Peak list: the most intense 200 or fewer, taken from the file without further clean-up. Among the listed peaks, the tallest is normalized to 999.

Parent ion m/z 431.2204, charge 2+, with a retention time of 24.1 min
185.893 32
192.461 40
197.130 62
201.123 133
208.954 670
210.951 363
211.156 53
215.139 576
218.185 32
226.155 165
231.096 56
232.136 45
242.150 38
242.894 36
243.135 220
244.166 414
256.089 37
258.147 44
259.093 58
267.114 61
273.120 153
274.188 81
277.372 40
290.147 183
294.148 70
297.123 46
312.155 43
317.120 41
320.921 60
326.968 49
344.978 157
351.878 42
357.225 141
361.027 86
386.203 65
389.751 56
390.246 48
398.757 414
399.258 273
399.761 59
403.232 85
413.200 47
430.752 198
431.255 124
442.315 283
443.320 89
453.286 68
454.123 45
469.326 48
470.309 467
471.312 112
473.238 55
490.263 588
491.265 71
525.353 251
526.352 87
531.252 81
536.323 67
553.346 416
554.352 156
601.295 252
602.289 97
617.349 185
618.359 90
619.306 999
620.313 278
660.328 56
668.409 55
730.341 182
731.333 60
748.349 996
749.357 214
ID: IEESIDR
Confidence in the match: 99%
Next best: none found
Modifications: none; Theoretical neutral mass: 860.4240 Da; Precursor error: +2.7 ppm; Matched intensity: 43%; Protein match: DNA replication licensing factor MCM6 (MCM6, Q14566); Taxon: Homo sapiens; Residues whose order the peaks leave open: D6-R7
Assigned peaks:
201.12,internal-SI
215.14,a2
231.10,internal-EE-CO
243.14,b2
259.09,internal-EE
273.12,y2-NH3
290.15,y2
386.20,y3-NH3
403.23,y3
473.24,y4-NH3
490.26,y4
491.27,y4 M+1
601.30,y5-H2O
619.31,y5
620.31,y5 M+1
730.34,y6-H2O
748.35,y6
749.36,y6 M+1

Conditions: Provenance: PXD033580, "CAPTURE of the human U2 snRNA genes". The origin of the sample is Homo sapiens. Formaldehyde crosslinking, nuclei isolation, urea/SDS washes of chromatin, sonication to 200 bp, streptavidin agarose pull-down of biotinylated dCas9, trypsin digestion; label-free LC-MS/MS on a Q Exactive. Conditions of this sample: strain: HEK293 stably expressing dCas9BAP and BirA; material: crosslinked chromatin; treatment: PSE guide RNA (G6); time: 24 h after guide transfection; extract: streptavidin pull-down of biotinylated dCas9. Proteins were digested with trypsin. Measured on Q Exactive (HCD).